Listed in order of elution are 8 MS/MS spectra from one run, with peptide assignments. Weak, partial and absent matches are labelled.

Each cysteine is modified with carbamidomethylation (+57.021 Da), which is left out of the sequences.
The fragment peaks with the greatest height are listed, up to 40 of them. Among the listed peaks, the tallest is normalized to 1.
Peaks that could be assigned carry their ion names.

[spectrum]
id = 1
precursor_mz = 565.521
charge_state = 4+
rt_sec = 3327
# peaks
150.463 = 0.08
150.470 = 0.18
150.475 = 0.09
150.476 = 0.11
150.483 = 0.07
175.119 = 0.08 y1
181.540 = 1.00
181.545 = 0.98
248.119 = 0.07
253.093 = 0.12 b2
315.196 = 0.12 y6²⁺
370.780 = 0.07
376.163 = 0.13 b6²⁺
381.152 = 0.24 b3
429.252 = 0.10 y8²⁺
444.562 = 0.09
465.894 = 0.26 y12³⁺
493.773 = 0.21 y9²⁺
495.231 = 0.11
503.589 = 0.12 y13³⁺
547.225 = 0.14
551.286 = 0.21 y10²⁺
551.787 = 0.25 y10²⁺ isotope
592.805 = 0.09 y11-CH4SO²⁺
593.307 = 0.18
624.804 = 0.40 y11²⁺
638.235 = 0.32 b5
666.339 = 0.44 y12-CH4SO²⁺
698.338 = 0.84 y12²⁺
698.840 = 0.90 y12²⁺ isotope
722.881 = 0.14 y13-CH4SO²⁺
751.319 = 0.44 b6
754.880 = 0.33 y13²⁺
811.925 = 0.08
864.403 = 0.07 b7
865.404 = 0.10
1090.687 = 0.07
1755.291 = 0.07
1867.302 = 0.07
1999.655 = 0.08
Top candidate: DHQPCIIFM[Oxidation]DEIDAIGGRR
P(correct): 0.99
Protein match: 26S proteasome regulatory subunit 10B (PSMC6, P62333) | Taxon: Homo sapiens

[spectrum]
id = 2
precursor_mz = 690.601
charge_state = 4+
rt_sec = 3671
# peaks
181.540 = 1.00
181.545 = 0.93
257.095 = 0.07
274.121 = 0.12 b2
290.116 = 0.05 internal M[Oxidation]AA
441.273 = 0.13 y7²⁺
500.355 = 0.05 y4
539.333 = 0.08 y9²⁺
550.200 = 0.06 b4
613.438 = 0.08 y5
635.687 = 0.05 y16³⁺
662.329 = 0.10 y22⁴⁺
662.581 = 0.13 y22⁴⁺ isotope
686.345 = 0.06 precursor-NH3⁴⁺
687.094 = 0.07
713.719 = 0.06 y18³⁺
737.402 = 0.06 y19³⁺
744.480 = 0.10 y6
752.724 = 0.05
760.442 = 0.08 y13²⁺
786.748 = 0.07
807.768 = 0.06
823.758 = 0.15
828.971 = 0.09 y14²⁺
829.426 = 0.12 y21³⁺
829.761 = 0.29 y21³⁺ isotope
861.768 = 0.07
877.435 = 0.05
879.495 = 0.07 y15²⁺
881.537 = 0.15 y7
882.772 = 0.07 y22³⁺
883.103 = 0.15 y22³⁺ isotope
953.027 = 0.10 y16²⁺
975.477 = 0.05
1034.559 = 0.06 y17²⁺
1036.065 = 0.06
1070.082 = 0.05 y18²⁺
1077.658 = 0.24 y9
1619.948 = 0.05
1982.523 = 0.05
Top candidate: ICEM[Oxidation]AAYFTHSNLQPVHMILVLR
P(correct): 0.99
Protein match: Coatomer subunit alpha (COPA, P53621) | Taxon: Homo sapiens

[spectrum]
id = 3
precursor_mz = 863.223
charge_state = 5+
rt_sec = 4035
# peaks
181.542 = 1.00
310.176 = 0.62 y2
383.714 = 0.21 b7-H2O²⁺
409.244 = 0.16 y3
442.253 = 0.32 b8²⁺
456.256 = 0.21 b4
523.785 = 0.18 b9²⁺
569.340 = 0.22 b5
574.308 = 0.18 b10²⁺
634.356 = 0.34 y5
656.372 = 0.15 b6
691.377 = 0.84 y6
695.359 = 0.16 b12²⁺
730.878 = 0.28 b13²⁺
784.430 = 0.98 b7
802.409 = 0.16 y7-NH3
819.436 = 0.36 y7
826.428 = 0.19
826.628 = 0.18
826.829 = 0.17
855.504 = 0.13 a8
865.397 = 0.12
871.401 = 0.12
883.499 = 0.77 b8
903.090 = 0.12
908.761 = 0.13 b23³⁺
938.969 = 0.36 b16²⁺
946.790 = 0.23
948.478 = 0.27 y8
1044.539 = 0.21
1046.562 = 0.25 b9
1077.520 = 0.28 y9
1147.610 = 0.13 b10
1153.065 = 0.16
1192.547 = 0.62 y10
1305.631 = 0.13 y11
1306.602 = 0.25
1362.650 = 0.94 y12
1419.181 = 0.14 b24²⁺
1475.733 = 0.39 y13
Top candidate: RIADISQVYTQNAEMRPLGCCM[Oxidation]ILIGIDEEQGPQVYK
P(correct): 0.90
Other possibilities: RIADISQVYTQNAEM[Oxidation]RPLGCCMILIGIDEEQGPQVYK (prob. 0.05)
Protein match: Proteasome subunit alpha type-6 (PSMA6, P60900) | Taxon: Homo sapiens

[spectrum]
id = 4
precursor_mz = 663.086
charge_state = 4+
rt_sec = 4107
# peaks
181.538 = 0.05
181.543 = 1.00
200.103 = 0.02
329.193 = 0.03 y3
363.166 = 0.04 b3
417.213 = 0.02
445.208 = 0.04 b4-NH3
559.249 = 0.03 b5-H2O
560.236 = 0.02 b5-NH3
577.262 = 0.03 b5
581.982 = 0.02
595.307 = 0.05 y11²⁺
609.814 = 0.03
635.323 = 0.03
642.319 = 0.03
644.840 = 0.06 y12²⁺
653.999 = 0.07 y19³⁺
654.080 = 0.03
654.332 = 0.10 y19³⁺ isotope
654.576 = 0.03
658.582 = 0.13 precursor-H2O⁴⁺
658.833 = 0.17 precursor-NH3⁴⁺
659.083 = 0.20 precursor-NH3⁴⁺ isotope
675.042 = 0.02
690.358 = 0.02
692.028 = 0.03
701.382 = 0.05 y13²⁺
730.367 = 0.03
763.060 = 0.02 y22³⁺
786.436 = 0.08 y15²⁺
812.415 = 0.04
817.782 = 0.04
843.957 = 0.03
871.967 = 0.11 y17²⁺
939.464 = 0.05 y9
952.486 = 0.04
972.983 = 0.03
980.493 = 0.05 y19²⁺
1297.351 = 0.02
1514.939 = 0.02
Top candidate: QSFVDLGCGNGLLVHILSSEGHPGR
P(correct): 0.90
Protein match: Probable tRNA (uracil-O(2)-)-methyltransferase (TRMT44, Q8IYL2) | Taxon: Homo sapiens

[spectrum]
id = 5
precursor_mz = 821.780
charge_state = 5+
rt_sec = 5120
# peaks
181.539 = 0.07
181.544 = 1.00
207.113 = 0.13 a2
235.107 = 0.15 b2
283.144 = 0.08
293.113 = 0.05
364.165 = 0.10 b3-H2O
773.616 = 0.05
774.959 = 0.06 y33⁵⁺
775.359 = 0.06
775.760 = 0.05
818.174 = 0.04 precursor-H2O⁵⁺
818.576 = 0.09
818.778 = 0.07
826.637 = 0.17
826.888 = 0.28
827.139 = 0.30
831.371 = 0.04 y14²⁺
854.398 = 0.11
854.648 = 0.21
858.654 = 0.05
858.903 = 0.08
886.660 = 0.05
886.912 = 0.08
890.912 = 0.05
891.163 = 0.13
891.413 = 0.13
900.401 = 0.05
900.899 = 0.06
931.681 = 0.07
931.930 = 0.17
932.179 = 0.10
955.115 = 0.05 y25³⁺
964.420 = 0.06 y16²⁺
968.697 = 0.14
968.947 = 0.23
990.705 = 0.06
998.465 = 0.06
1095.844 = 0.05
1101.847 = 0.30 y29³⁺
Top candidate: FSFYEQPDVEGHTSIVDLIEHSIRDSENGAFCYSR
P(correct): 0.60

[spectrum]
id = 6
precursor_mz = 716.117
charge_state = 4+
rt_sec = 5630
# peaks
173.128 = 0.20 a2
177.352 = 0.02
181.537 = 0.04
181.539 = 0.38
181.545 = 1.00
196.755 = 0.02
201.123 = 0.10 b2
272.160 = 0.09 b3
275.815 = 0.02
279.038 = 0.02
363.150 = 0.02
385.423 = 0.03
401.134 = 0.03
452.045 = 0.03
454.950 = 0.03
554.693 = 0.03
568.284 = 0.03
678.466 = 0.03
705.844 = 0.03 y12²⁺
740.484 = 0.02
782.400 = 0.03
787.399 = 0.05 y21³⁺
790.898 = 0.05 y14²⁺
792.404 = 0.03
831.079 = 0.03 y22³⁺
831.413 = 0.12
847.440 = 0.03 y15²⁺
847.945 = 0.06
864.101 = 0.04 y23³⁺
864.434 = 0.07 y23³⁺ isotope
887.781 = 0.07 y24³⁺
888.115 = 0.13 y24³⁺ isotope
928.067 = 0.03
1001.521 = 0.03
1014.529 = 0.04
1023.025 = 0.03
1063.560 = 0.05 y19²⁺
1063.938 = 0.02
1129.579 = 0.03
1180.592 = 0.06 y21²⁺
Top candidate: SLAVMSM[Oxidation]VGYILGLGDRHPSNLMLDR
P(correct): 0.80
Other possibilities: SLAVM[Oxidation]SMVGYILGLGDRHPSNLMLDR (prob. 0.05)
Protein match: Serine/threonine-protein kinase mTOR (MTOR, P42345) | Taxon: Homo sapiens

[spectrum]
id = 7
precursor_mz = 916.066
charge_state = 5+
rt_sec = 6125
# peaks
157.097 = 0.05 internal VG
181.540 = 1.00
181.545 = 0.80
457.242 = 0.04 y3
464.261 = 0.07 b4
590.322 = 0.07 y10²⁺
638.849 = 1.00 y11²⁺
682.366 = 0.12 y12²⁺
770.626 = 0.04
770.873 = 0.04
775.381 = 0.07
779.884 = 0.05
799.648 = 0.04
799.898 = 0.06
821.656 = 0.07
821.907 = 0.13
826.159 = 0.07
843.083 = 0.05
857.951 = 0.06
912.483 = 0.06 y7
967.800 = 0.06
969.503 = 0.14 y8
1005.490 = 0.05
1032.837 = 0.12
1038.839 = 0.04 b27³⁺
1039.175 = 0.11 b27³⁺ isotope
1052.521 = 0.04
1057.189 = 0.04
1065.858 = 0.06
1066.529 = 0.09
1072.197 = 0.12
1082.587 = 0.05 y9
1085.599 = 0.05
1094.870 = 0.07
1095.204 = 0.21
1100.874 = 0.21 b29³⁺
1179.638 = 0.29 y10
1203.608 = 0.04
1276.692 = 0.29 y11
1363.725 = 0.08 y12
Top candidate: LNHVGDWGTQFGM[Oxidation]LIAHLQDKFPDYLTVSPPIGDLQVFYK
P(correct): 0.60

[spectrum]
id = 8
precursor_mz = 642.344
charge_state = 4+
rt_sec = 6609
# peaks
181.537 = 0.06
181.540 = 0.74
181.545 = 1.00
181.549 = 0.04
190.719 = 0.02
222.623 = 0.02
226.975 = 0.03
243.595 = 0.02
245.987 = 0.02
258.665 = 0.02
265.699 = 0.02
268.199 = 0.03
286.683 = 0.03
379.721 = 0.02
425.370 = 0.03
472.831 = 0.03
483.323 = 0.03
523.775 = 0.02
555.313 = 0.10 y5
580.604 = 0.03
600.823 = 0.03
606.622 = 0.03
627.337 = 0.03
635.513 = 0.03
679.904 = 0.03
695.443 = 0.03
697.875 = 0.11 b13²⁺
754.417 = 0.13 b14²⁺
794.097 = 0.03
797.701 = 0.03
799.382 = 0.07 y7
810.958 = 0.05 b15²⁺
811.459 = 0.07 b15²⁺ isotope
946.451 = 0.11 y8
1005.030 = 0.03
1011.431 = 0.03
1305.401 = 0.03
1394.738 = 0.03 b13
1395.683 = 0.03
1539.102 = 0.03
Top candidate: KFHGILDQGEGVLIIFDEPPVDK
P(correct): 0.90
Protein match: 26S proteasome non-ATPase regulatory subunit 11 (PSMD11, O00231) | Taxon: Homo sapiens

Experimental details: The sample was sourced from Homo sapiens. SDA in situ photo-crosslinking, streptavidin pulldown of RPN11-tagged proteasomes, TEV elution, digestion, peptide SEC then SCX fractionation, Orbitrap Eclipse with FAIMS and BoxCar acquisition. The peptides result from digestion with trypsin. Instrument = Orbitrap Eclipse.